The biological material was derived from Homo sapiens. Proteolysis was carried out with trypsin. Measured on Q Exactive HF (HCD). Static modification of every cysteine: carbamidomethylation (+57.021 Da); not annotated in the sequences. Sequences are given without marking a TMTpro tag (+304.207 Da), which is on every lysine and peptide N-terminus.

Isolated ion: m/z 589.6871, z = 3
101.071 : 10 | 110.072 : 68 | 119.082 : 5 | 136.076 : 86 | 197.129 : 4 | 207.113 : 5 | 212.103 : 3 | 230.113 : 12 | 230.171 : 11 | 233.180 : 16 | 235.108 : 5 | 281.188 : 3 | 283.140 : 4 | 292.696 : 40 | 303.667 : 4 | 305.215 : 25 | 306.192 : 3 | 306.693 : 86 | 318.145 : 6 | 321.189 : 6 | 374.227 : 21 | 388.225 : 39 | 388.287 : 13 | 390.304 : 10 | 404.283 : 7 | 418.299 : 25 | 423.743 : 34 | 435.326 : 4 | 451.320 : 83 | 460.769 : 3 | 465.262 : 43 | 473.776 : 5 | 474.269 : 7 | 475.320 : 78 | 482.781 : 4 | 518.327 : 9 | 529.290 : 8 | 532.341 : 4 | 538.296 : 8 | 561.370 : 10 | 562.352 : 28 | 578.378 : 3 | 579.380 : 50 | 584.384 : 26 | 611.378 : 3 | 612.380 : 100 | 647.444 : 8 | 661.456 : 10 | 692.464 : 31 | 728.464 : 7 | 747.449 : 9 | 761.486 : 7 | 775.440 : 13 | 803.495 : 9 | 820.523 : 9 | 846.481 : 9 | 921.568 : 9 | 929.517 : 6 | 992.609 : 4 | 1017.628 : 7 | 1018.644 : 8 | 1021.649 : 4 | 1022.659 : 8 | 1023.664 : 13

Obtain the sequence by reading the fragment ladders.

The neutral mass of the precursor (m/z 589.6871, 3+) is 1766.039 Da.

y series, C-terminal end first, starting from the mass of water plus a proton (19.018):
y1 451.320: +432.302 = K(+304.21)
y2 579.380: +128.060 = Q
y3 692.464: +113.084 = L/I
y4 820.523: +128.059 = Q
y5 921.568: +101.045 = T
y6 992.609: +71.041 = A
MH+ minus the last y ion: 774.44 = a gap of unknown composition

b ladder, starting at 1.007 for a proton, read from the N-terminus:
b1 418.299: +417.292 = L/I with the terminal +304.21
b2 475.320: +57.021 = G
b3 612.380: +137.060 = H
b4 775.440: +163.060 = Y
b5 846.481: +71.041 = A

Peptide: LGHYATQLQK | calculated mass: 1766.034 Da. Telling L from I takes more than these masses.

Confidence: 0.99
Peak labels:
* 451.320 = y1
* 579.380 = y2
* 692.464 = y3
* 820.523 = y4
* 921.568 = y5
* 992.609 = y6
* 418.299 = b1
* 475.320 = b2
* 612.380 = b3
* 306.693 = b3^2+
* 775.440 = b4
* 388.225 = b4^2+
* 846.481 = b5
* 423.743 = b5^2+
* 474.269 = b6^2+
* 538.296 = b7^2+
* 561.370 = y2-18
* 562.352 = y2-17
* 803.495 = y4-17
* 929.517 = b6-18
* 465.262 = b6-18^2+
* 529.290 = b7-18^2+
* 390.304 = a1
* 584.384 = a3
* 747.449 = a4
* 207.113 = int. YA-28
* 212.103 = int. TQ-18
* 230.113 = int. TQ
* 235.108 = int. YA
* 101.071 = immonium Q
* 110.072 = immonium H
* 136.076 = immonium Y
* 305.215 = whole tag